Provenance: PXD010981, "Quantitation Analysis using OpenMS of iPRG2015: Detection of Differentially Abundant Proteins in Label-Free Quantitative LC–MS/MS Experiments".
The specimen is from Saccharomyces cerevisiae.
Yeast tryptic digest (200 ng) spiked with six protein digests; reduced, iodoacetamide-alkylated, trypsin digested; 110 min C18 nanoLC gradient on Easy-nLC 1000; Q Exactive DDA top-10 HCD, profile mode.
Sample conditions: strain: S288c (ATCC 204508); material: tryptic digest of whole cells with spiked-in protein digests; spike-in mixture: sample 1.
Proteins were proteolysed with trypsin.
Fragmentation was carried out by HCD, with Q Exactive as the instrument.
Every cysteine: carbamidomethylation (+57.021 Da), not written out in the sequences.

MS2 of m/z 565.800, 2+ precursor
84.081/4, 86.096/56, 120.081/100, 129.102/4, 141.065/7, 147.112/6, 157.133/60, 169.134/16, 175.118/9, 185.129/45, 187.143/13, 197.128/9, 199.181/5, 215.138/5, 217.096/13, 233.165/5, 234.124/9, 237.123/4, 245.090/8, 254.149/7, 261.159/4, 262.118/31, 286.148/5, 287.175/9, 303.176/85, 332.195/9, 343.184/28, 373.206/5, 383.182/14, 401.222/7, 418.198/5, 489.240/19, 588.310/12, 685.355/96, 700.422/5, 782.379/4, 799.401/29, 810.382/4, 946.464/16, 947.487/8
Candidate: ALFNPVADQR [confident]
Matched intensity: 84%
Cleavages seen: 8 of 9
From protein: Translation machinery-associated protein 46 (TMA46, Q12000)
Location: 72-81
Protein's organism: Saccharomyces cerevisiae
Fragment annotation:
| m/z | ion |
|---|---|
| 86.10 | imm. L/I |
| 120.08 | imm. F |
| 157.13 | a2 |
| 169.13 | int PV-CO |
| 175.12 | y1 |
| 185.13 | b2 |
| 197.13 | int PV |
| 233.17 | int LF-CO |
| 234.12 | int FN-CO |
| 261.16 | int LF |
| 262.12 | int FN |
| 286.15 | y2-NH3 |
| 303.18 | y2 |
| 332.20 | b3 |
| 343.18 | y6++ |
| 418.20 | y3 |
| 489.24 | y4 |
| 588.31 | y5 |
| 685.36 | y6 |
| 782.38 | y7-NH3 |
| 799.40 | y7 |
| 946.46 | y8 |